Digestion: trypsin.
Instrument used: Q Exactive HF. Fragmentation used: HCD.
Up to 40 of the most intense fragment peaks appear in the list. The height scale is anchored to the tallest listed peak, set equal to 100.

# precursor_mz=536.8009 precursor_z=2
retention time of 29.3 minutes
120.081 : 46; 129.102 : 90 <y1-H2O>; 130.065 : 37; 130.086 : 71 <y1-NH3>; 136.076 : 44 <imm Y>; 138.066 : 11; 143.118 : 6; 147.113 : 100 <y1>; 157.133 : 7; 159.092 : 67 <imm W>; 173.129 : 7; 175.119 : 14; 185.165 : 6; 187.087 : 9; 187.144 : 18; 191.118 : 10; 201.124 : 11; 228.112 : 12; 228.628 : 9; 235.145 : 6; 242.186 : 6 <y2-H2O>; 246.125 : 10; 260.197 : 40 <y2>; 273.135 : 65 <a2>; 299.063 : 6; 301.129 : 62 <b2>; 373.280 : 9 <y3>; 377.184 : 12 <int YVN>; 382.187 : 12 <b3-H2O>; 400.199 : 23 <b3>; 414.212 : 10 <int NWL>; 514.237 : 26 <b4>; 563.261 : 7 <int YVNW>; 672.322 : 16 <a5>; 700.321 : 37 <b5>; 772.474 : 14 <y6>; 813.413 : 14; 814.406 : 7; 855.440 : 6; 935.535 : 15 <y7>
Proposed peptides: {"HYVNWLLK": "near certain"}
Mods: none; Chemical formula: C53H77N13O11; Error: +0.6 ppm; Explained intensity: 74%; Bond coverage: 7 of 7; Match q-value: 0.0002; Residues the ladder does not order: none